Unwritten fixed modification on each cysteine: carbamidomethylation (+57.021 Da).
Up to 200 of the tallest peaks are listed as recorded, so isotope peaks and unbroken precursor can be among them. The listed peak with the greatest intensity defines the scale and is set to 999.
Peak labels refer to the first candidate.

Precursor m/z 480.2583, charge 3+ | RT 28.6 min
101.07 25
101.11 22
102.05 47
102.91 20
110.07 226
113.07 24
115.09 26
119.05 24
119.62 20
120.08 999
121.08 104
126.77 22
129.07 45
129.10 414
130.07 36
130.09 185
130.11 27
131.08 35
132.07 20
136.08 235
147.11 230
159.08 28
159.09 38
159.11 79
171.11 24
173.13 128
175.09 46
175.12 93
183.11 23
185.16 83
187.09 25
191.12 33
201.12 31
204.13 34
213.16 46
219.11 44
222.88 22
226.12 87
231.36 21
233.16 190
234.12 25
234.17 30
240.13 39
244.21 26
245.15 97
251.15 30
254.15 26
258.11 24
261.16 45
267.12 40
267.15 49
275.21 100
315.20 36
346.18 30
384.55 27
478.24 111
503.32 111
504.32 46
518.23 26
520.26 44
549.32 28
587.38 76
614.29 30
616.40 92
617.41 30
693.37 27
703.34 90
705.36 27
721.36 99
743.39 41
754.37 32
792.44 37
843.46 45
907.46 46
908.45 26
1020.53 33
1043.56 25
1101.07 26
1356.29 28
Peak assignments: 101.07 = immonium Q | 101.11 = immonium K | 102.05 = immonium E | 120.08 = immonium F | 121.08 = immonium F isotope | 129.10 = y1-H2O | 130.09 = y1-NH3 | 130.11 = y1-H2O isotope | 147.11 = y1 | 233.16 = a2 | 234.17 = a2 isotope | 261.16 = b2 | 275.21 = y2 | 503.32 = y4 | 504.32 = y4 isotope | 518.23 = IM(+15.99)QE internal | 743.39 = y6-NH3 | 843.46 = y7-CH4SO | 907.46 = y7 | 1020.53 = y8 | 1043.56 = y9-CH4SO
Best match: IFASIM(+15.99)QEIDKK, high
Modifications: oxidation on M6
Theoretical neutral mass: 1437.7538 Da
Mass error: -0.5 ppm
Cleavages seen: 6 of 11
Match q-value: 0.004
Protein: Neuraminyllactose-binding hemagglutinin (EGM89_01625, A0AB74KN75)
Protein positions: 227-238
Neutral mass: 1437.753 Da

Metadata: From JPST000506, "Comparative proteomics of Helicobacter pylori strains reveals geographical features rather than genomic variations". The sample: organism: Helicobacter pylori. Proteolysis was carried out with trypsin.